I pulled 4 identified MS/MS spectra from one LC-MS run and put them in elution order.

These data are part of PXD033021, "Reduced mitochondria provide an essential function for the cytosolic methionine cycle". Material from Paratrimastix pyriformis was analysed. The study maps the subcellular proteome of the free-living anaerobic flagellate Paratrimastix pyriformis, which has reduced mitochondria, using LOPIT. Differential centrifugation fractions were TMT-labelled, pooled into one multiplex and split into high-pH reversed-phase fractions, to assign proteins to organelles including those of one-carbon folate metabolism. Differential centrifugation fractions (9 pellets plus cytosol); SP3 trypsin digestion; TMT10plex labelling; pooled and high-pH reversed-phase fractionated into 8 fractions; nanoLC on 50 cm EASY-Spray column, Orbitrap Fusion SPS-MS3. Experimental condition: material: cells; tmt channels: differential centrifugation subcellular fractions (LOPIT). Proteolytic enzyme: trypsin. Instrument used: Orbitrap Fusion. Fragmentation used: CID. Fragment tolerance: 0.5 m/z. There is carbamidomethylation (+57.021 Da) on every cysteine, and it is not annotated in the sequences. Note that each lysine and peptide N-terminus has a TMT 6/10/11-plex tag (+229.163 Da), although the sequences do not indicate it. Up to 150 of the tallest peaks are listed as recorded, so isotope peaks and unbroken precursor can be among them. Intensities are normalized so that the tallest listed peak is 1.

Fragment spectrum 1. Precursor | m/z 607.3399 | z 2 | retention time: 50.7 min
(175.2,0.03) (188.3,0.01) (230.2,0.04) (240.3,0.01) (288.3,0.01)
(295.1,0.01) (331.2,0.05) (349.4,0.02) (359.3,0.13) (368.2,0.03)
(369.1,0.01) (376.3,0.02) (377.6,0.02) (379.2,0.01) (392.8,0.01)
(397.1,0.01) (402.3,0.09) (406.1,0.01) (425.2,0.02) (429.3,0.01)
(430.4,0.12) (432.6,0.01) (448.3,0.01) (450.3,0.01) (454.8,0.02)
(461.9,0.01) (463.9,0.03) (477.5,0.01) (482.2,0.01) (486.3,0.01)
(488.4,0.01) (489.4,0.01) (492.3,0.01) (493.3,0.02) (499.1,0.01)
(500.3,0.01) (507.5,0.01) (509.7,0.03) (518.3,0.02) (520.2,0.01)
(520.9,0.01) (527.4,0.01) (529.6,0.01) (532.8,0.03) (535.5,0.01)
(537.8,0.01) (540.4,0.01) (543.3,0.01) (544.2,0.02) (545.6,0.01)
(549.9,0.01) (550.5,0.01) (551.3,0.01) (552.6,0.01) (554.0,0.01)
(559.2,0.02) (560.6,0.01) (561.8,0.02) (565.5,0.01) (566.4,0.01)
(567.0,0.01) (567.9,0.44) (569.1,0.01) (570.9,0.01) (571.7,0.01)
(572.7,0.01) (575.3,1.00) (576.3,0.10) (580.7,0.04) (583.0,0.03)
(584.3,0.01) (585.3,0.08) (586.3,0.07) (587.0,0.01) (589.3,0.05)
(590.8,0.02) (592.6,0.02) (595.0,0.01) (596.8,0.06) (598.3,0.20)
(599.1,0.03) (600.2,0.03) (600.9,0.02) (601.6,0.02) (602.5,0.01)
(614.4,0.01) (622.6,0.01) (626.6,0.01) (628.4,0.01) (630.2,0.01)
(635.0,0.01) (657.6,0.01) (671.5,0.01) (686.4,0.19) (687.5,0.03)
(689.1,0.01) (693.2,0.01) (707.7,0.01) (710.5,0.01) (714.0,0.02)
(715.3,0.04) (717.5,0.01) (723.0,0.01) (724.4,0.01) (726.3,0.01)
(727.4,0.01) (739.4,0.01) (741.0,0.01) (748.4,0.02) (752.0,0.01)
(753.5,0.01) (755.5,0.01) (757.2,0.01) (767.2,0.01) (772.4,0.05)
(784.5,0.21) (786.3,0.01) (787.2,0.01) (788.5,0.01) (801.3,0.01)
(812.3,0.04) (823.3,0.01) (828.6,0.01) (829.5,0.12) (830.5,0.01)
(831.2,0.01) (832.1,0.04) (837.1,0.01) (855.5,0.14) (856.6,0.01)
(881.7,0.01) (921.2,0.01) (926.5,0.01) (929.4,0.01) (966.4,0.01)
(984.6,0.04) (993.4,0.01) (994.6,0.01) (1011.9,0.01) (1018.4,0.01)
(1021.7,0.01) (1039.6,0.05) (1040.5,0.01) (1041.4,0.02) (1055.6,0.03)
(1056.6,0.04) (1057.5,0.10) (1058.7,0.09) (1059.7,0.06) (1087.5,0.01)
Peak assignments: y1 = 175.2 | a1 = 331.2 | b1 = 359.3 | y3-NH3 = 368.2 | y3-NH3 isotope = 369.1 | a2 = 402.3 | y4-NH3 = 425.2 | b2 = 430.4 | precursor-H2O++ = 598.3 | b6 = 772.4 | y8 = 784.5 | b7 = 829.5 | b7 isotope = 830.5 | y9 = 855.5 | y9 isotope = 856.6 | b9 = 1039.6 | b9 isotope = 1040.5
Possible sequences:
  EAPSTGGPIR (99%)

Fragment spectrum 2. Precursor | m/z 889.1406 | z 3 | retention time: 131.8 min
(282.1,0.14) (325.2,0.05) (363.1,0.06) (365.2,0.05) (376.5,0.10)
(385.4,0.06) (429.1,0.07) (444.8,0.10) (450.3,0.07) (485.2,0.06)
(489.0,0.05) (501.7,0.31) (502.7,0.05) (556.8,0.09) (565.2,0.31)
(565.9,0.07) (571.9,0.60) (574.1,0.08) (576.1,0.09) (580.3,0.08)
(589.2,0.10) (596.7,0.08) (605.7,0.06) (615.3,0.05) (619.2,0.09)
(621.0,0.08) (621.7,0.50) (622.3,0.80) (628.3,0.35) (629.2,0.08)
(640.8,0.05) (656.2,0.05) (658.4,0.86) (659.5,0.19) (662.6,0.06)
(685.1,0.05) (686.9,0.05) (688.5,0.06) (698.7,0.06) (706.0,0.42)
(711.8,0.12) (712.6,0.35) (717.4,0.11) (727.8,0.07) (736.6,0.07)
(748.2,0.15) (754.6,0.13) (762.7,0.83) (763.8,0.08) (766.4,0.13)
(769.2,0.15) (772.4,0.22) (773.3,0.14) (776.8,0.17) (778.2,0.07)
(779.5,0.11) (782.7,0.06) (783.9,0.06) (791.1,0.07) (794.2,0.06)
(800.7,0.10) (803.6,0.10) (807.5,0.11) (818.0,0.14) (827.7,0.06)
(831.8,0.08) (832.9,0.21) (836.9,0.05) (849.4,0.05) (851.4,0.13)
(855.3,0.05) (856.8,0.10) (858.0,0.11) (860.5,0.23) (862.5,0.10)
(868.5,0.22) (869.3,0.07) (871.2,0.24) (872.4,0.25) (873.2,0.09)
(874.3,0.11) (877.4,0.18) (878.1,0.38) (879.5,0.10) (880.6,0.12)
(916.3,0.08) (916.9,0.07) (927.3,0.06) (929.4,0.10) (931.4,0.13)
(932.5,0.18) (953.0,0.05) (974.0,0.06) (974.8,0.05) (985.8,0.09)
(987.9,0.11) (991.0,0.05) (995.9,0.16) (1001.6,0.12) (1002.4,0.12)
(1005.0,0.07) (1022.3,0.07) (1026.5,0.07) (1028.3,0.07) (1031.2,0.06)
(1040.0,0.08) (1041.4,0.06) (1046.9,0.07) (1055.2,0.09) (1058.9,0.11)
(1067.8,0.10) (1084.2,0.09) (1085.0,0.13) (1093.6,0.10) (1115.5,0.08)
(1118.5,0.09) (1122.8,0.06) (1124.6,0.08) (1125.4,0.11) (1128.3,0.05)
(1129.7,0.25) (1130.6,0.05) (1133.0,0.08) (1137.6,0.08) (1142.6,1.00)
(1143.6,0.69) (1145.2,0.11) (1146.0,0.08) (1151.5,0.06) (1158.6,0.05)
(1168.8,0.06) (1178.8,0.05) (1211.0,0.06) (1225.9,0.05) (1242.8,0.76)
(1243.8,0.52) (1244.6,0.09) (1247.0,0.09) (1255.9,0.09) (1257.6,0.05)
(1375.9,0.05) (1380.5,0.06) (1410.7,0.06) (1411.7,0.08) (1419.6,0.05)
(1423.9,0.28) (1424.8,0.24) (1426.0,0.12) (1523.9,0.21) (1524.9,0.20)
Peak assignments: y11++ = 571.9 | b4 or y12++ = 628.3 | y6 = 658.4 | y6 isotope = 659.5 | b11++ = 706.0 | y14++ = 712.6 | b12++ = 762.7 | y15++ = 769.2 | y7 = 772.4 | a6 = 860.5 | b7 = 1001.6 | y20++ = 1084.2 | b8 = 1129.7 | b8 isotope = 1130.6 | y11 = 1142.6 | y11 isotope = 1143.6 | b20++ = 1145.2 | b9 = 1242.8 | b9 isotope = 1243.8 | y14 = 1423.9 | y14 isotope = 1424.8 | b12 = 1523.9 | b12 isotope = 1524.9
Possible sequences:
  ATPEPYLQLPALPATTNPPSDSR (99%)

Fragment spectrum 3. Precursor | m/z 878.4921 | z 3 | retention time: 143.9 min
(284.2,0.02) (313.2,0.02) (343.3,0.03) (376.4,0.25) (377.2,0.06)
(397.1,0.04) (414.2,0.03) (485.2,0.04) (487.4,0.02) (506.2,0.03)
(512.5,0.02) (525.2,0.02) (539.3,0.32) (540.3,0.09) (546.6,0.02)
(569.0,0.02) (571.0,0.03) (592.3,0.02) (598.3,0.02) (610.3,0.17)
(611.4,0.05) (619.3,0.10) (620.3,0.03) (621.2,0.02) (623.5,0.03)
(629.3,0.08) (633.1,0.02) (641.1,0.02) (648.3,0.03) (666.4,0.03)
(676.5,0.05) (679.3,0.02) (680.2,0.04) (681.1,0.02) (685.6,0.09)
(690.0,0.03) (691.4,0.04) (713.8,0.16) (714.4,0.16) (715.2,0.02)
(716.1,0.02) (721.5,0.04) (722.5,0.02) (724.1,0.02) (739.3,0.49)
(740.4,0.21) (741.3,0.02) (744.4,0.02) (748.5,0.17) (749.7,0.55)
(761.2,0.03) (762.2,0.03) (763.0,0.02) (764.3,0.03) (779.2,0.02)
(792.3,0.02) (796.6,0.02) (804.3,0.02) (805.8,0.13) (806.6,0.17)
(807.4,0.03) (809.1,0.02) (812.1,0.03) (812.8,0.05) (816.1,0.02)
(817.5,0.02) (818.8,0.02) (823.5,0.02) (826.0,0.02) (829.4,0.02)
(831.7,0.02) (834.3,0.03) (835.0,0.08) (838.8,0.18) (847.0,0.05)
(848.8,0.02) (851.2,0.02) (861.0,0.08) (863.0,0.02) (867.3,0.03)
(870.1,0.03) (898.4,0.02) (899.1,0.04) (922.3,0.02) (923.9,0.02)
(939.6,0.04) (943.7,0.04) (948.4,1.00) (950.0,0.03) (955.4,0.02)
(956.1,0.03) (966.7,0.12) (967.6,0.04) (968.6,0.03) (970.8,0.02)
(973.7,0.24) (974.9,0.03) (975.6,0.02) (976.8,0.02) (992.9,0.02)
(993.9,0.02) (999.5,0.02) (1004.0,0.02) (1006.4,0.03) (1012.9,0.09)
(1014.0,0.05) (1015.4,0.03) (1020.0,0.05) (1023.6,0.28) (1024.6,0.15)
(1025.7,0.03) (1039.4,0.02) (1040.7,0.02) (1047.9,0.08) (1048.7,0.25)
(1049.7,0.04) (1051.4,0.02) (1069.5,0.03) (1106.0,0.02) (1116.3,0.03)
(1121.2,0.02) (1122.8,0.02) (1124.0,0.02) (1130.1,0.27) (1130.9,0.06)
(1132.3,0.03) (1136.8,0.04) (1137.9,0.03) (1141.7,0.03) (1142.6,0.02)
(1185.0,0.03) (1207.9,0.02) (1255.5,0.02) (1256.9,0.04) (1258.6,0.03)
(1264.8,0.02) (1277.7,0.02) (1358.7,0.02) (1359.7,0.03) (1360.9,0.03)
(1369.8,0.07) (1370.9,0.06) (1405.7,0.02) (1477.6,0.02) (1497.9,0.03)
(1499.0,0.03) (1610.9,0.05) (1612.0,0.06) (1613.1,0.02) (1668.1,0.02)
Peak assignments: b1 = 343.3 | y1 = 376.4 | y1 isotope = 377.2 | y2 = 539.3 | y2 isotope = 540.3 | y3 = 610.3 | y3 isotope = 611.4 | b3 = 619.3 | b3 isotope = 620.3 | b10++ = 685.6 | b11++ = 714.4 | y4 = 739.3 | y4 isotope = 740.4 | b4 = 748.5 | b12++ = 749.7 | b13++ = 805.8 | y5 = 838.8 | y16++ = 943.7 | b16++ = 948.4 | y6 = 966.7 | y6 isotope = 967.6 | b6 = 973.7 | b6 isotope = 974.9 | b17++ = 1012.9 | y7 = 1023.6 | y7 isotope = 1024.6 | b19++ = 1130.1 | y8 = 1136.8 | b8 = 1141.7 | b8 isotope = 1142.6 | b10 = 1369.8 | b10 isotope = 1370.9 | b12 = 1497.9 | b12 isotope = 1499.0 | b13 = 1610.9 | b13 isotope = 1612.0
Possible sequences:
  LYIEPQPADLGAIGQVEAYK (99%)

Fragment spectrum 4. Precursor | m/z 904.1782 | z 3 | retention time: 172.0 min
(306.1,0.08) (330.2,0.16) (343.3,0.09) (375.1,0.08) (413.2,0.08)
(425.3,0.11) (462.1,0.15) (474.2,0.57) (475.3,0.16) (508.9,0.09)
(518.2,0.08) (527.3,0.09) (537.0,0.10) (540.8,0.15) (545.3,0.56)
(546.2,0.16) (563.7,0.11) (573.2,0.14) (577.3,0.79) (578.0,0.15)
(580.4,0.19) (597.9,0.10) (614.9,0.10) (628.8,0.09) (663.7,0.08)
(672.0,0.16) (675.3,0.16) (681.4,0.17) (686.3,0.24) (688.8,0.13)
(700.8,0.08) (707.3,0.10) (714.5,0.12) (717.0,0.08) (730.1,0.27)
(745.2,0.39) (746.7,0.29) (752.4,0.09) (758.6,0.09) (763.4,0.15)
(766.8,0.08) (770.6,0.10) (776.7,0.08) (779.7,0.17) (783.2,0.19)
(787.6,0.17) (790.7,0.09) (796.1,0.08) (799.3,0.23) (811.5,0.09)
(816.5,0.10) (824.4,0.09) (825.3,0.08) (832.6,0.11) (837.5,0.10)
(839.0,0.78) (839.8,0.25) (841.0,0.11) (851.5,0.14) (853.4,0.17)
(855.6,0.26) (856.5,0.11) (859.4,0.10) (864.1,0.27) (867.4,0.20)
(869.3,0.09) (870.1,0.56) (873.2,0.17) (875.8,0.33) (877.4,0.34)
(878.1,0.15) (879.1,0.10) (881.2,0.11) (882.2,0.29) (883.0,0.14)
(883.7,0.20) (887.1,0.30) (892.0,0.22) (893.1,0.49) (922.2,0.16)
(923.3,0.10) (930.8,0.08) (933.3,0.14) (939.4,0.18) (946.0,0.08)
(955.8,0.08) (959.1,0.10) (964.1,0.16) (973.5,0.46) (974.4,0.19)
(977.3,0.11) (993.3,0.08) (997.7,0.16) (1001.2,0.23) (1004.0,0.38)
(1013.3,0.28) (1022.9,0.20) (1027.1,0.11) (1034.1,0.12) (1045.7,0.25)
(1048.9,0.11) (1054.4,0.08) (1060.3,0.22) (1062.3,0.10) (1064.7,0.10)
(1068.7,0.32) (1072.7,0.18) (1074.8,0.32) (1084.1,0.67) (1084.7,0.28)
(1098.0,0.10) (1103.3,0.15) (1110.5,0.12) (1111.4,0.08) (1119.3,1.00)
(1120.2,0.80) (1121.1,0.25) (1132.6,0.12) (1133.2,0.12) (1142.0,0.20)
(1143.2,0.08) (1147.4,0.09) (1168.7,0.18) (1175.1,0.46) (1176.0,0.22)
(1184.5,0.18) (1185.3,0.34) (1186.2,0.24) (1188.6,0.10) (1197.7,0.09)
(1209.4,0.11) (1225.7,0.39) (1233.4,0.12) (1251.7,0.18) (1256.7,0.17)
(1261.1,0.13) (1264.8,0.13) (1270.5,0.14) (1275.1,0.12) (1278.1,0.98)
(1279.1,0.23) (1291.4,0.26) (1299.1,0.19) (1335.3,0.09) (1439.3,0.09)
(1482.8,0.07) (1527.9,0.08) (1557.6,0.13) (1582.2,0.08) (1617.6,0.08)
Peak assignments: b1 = 343.3 | y4 = 474.2 | y4 isotope = 475.3 | b3 = 545.3 | b3 isotope = 546.2 | y10++ = 577.3 | y6 = 686.3 | y14++ = 763.4 | y7-H2O = 824.4 | b15-H2O++ = 877.4 | b7 = 973.5 | b7 isotope = 974.4 | b17-H2O++ = 1004.0 | y20++ = 1084.1 | b19++ = 1119.3 | y22++ = 1184.5 | b21++ = 1225.7 | b10 = 1256.7
Possible sequences:
  LSDSILDVLASVDTIPRPDIVSR (99%)